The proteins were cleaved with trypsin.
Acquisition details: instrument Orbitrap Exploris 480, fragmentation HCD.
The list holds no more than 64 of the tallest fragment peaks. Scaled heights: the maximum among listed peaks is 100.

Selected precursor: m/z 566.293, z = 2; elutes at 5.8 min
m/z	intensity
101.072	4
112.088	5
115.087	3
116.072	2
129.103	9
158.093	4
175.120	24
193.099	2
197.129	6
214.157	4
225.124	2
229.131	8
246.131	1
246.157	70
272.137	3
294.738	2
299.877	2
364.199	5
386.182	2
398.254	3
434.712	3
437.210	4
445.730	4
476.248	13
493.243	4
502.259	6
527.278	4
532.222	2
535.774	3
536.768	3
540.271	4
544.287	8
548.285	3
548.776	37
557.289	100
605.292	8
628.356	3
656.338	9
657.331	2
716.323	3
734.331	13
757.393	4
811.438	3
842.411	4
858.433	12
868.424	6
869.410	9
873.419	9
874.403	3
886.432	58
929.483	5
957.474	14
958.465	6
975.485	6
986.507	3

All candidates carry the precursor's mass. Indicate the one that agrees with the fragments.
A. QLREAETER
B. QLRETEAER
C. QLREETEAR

The answer is C. Matched b and y ion counts: 6 for A, 7 for B and 11 for C.

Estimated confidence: confident, 99%
Peak labels: 101.072 = a1 | 112.088 = imm R-17 | 158.093 = y1-17 | 175.120 = y1 | 214.157 = a2 | 225.124 = b2-17 | 229.131 = y2-17 | 246.157 = y2 | 398.254 = b3 | 434.712 = b7-18^2+ | 437.210 = y7-17^2+ | 476.248 = y4 | 502.259 = y8^2+ | 557.289 = prec-18^2+ | 605.292 = y5 | 656.338 = b5 | 716.323 = y6-18 | 734.331 = y6 | 757.393 = b6 | 858.433 = a7 | 868.424 = b7-18 | 869.410 = b7-17 | 873.419 = y7-17 | 886.432 = b7 | 957.474 = b8 | 986.507 = y8-17